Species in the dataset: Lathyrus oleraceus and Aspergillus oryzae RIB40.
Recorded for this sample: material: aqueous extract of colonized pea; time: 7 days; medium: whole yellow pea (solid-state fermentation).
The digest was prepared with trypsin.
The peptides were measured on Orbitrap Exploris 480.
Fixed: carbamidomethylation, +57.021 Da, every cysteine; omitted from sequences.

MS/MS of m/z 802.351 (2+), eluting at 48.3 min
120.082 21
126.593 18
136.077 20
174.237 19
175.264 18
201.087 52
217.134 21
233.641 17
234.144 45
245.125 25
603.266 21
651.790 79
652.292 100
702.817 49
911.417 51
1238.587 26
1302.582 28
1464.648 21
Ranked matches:
  AETPFM(+15.99)SGFAEADSK, good, 90%
Mods: oxidation on M6
Monoisotopic mass: 1602.6872 Da
Explained intensity: 63%
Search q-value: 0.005
Organism: Aspergillus oryzae
Neutral mass: 1602.687 Da
Peptide ends: one end was not made by the enzyme
Assigned peaks: 234.144 y2, 911.417 y9, 603.266 y11(2+), 1302.582 y12, 651.790 y12(2+), 201.087 b2, 120.082 imm. F, 652.292 y12(2+) 13C